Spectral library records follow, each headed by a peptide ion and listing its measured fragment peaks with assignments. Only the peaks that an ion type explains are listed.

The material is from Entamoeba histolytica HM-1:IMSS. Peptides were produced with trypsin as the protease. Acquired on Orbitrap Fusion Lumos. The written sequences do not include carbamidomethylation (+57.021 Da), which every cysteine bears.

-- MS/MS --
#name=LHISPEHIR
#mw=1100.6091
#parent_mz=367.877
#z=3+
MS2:
173.128:424 = internal-IS-CO, 175.119:474 = y1+, 201.123:233 = internal-IS, 213.135:354 = y3++, 223.155:607 = a2+,
251.150:663 = b2+, 288.203:449 = y2+, 326.182:687 = y5++, 330.182:999 = b6-H2O++, 338.183:158 = internal-HIS,
369.698:353 = y6++, 425.262:559 = y3+, 451.267:126 = b4+, 554.304:257 = y4+, 651.357:523 = y5+,
738.389:457 = y6+
Confidence: firm, 99%

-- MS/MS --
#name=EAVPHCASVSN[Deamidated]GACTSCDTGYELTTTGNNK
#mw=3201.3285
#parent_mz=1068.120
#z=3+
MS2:
235.119:148 = internal-PH, 261.156:235 = y2+, 276.065:145 = internal-CD, 375.201:122 = y3+, 432.220:643 = y4+,
466.188:123 = internal-PHCA, 533.268:648 = y5+, 553.219:113 = internal-PHCAS, 634.322:728 = y6+, 652.288:179 = internal-PHCASV,
694.297:118 = b6+, 735.363:999 = y7+, 747.323:120 = b7-H2O+, 765.334:243 = b7+, 834.356:209 = b8-H2O+,
848.446:629 = y8+, 852.367:230 = b8+, 933.425:357 = b9-H2O+, 951.435:332 = b9+, 977.489:722 = y9+,
1020.460:155 = b10-H2O+, 1038.465:370 = b10+, 1140.552:316 = y10+, 1153.494:207 = b11+, 1197.576:768 = y11+,
1210.520:114 = b12+, 1263.542:132 = b13-H2O+, 1264.549:149 = b13-H2O+ M+1, 1281.558:354 = b13+, 1298.623:416 = y12+,
1413.648:356 = y13+, 1441.585:164 = b14+, 1573.685:286 = y14+, 1660.709:321 = y15+, 1761.750:155 = y16+,
1762.764:206 = y16+ M+1
Confidence: firm, 99%

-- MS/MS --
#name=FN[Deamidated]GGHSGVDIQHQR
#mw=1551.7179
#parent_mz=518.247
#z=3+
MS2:
175.119:441 = y1+, 303.178:327 = y2+, 339.141:316 = internal-GGHS, 341.194:214 = y5++, 367.136:253 = internal-N[Deamidated]GGH,
440.237:999 = y3+, 469.225:314 = y13+++, 568.295:643 = y4+, 588.797:221 = y10++, 589.296:231 = y10++ M+1,
636.814:159 = y12-H2O++, 645.818:418 = y12++, 681.379:408 = y5+, 694.326:291 = y13-H2O++, 694.822:345 = y13-NH3++,
703.332:785 = y13++, 796.406:423 = y6+, 872.352:449 = b9+, 952.496:356 = y8+, 1039.527:588 = y9+
Confidence: firm, 99%

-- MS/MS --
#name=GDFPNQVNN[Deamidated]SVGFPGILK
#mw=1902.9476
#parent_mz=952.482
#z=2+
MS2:
155.082:62 = internal-PG, 184.108:60 = internal-PN-CO, 212.103:287 = internal-PN, 260.197:189 = y2+, 268.166:134 = internal-PGI,
340.162:422 = internal-PNQ, 381.250:101 = internal-PGIL, 439.229:149 = internal-PNQV, 527.355:999 = y5+, 642.256:59 = b6-NH3+,
659.276:59 = b6+, 674.423:99 = y6+, 731.445:229 = y7+, 758.349:59 = b7+, 784.411:74 = y15-NH3++,
792.928:71 = y15++, 793.425:105 = y15++ M+1, 830.511:120 = y8+, 917.547:266 = y9+, 1032.575:231 = y10+,
1129.598:67 = y11-NH3+, 1146.618:533 = y11+, 1245.692:182 = y12+, 1373.746:57 = y13+, 1487.790:76 = y14+
Confidence: firm, 98%

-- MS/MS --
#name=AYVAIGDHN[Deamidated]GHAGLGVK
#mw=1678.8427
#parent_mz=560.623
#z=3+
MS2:
171.113:116 = internal-VA, 207.113:999 = a2+, 235.108:584 = b2+, 253.093:91 = internal-DH, 303.203:87 = y3+,
334.176:201 = b3+, 473.310:87 = y5+, 495.760:224 = y10++, 544.346:85 = y6+, 581.783:262 = y12++,
638.325:194 = y13++, 673.843:370 = y14++, 723.378:226 = y15++, 738.424:184 = y8+, 853.450:227 = y9+,
990.513:77 = y10+, 1162.557:88 = y12+
Confidence: firm, 99%